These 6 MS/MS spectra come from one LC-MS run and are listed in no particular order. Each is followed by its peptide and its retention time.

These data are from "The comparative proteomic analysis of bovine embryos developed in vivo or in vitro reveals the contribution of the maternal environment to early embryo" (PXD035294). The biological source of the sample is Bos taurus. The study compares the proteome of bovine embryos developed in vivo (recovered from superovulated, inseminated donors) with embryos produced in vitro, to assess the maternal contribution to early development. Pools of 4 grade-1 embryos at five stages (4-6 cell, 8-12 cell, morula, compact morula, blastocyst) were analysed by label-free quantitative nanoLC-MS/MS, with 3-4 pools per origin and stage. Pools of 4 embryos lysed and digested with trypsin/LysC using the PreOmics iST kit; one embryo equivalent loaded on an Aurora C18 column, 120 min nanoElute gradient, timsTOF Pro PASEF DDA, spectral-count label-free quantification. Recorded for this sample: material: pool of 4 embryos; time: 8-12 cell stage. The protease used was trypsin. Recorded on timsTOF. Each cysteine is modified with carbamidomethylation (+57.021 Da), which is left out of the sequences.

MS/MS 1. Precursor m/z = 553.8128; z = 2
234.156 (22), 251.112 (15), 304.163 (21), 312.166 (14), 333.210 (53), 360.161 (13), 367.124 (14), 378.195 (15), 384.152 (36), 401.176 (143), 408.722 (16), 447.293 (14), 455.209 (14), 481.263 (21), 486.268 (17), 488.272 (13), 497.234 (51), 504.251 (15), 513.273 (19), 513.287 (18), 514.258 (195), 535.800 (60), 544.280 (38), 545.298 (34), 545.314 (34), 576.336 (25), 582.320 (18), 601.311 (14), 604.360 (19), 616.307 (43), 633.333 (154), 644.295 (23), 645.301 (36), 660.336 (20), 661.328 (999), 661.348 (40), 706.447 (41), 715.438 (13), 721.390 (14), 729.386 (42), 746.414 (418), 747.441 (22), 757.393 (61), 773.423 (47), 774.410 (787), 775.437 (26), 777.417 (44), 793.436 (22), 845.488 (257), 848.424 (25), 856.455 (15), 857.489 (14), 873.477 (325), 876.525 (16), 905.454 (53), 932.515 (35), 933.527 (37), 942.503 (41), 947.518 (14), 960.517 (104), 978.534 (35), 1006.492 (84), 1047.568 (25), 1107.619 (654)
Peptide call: REDLFIVSK
Reliability: 0.99
Peak labels:
* 661.328 = b5
* 774.410 = b6
* 746.414 = a6
* 873.477 = b7
* 845.488 = a7
* 514.258 = b4
* 633.333 = a5
* 401.176 = b3
* 960.517 = b8
* 333.210 = y3
* 497.234 = b4-17
* 706.447 = y6
* 942.503 = b8-18
* 384.152 = b3-17
* 932.515 = a8
* 545.298 = p-17^2
* 576.336 = y5-17
* 644.295 = b5-17
* 486.268 = a4
* 856.455 = b7-17
RT (min): 35.7

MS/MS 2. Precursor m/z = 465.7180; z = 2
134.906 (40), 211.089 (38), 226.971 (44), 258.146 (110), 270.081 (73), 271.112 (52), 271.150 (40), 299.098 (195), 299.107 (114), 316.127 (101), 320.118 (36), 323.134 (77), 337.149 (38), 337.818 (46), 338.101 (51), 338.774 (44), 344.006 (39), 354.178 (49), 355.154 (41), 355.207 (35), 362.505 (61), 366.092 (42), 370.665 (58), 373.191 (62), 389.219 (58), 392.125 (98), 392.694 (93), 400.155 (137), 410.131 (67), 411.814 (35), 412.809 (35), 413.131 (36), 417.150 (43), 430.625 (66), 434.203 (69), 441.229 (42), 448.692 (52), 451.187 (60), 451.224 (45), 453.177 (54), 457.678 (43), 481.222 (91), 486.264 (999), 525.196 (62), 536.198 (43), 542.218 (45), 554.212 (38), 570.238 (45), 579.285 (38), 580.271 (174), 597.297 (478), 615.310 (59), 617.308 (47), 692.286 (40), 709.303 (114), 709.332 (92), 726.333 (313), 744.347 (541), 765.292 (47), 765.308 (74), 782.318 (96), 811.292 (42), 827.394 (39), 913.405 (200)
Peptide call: WEEPNQK
Reliability: 0.98
Peak labels:
* 486.264 = y4
* 744.347 = y6
* 597.297 = y5-18
* 726.333 = y6-18
* 258.146 = y2-17
* 316.127 = b2
* 615.310 = y5
* 389.219 = y3
* 542.218 = b4
RT (min): 8.8

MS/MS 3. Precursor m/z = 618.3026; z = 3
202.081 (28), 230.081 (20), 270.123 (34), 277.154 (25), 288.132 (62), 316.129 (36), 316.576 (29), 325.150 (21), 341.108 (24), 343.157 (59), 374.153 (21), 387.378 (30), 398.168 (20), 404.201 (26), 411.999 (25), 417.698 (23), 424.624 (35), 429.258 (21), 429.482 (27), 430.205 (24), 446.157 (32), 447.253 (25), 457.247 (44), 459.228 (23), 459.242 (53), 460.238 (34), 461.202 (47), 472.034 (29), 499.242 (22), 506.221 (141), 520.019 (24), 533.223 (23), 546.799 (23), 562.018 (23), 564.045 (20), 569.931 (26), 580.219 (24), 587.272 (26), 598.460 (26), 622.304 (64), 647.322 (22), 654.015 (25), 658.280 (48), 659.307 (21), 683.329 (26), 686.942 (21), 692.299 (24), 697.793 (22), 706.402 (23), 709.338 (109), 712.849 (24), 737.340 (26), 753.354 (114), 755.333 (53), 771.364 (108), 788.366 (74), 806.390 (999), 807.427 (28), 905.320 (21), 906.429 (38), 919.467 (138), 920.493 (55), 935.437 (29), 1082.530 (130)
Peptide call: EWIDNIYLPSYHFR
Reliability: 0.99
Peak labels:
* 806.390 = y6
* 506.221 = internal DNIY
* 919.467 = y7
* 1082.530 = y8
* 753.354 = b6-18
* 709.338 = y5
* 771.364 = b6
* 788.366 = y6-18
* 622.304 = y4
* 288.132 = a2
* 343.157 = internal IDN
* 459.242 = y3
* 658.280 = b5
* 316.129 = b2
* 460.238 = y7^2
* 277.154 = internal IY
* 712.849 = y11^2
* 692.299 = y5-17
RT (min): 79.5

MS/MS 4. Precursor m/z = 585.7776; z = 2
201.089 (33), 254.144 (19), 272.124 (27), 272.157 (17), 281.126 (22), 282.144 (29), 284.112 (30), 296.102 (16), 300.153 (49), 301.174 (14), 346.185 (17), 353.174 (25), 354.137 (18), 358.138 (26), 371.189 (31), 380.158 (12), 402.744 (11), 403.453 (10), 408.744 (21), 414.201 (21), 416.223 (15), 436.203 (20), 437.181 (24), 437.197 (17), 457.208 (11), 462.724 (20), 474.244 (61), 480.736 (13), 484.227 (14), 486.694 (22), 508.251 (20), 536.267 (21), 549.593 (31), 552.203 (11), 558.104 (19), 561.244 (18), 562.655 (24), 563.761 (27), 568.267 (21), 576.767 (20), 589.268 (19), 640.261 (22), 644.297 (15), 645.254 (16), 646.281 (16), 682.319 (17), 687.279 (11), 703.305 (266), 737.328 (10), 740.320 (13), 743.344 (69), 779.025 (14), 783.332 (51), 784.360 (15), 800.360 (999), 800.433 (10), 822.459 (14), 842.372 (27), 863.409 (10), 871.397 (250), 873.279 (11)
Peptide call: EAVAPGGDQGGGR
Reliability: 0.99
Peak labels:
* 800.360 = y9
* 703.305 = y8
* 871.397 = y10
* 474.244 = y5
* 783.332 = y9-17
* 300.153 = b3
* 201.089 = b2
* 371.189 = b4
* 282.144 = b3-18
* 353.174 = b4-18
* 436.203 = y10^2
* 576.767 = p-18^2
* 589.268 = y6
* 272.157 = a3
* 346.185 = y4
* 646.281 = y7
* 457.208 = y5-17
RT (min): 5.0

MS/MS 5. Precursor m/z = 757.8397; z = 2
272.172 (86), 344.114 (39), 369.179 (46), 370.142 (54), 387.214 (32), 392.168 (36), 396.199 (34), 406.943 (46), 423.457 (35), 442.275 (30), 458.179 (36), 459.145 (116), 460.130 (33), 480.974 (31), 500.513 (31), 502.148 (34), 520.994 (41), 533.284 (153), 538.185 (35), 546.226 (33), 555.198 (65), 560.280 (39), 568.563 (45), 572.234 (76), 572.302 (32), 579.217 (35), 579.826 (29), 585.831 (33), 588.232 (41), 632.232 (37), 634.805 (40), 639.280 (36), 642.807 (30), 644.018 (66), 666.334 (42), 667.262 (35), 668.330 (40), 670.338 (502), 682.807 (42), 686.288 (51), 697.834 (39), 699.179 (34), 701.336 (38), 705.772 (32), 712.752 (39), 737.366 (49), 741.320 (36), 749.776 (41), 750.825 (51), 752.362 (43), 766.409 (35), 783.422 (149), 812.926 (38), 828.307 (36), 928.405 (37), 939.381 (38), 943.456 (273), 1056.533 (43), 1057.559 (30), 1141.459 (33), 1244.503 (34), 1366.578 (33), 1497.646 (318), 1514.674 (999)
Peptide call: DDNNLCLHFNPR
Reliability: 0.99
Peak labels:
* 1514.674 = p
* 670.338 = y5
* 943.456 = y7
* 533.284 = y4
* 783.422 = y6
* 459.145 = b4
* 272.172 = y2
* 572.234 = b5
* 555.198 = b5-17
* 1056.533 = y8
* 828.307 = b7-17
* 766.409 = y6-17
* 642.807 = y10^2
RT (min): 44.1

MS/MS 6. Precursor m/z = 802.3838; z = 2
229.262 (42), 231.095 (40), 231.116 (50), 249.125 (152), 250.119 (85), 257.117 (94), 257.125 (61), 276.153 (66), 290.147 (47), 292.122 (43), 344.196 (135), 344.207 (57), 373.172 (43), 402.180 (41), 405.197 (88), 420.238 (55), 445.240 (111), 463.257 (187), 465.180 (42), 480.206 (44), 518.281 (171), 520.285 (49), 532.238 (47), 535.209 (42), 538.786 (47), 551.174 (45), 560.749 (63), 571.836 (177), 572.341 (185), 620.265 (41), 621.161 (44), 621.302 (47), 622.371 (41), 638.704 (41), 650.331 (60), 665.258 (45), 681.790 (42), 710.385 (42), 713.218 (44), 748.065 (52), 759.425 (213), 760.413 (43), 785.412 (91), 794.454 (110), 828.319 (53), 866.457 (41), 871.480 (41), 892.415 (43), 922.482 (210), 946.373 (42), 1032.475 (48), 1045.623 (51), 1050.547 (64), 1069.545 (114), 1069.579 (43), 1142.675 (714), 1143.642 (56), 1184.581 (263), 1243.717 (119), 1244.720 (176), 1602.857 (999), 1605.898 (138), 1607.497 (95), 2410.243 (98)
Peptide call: AANYDFYQLLEEK
Reliability: 0.99
Peak labels:
* 1184.581 = y9
* 759.425 = y6
* 922.482 = y7
* 518.281 = y4
* 1069.545 = y8
* 405.197 = y3
* 276.153 = y2
* 257.125 = b3
* 828.319 = b7-17
* 665.258 = b6-17
* 535.209 = b5
* 402.180 = b4-18
RT (min): 76.6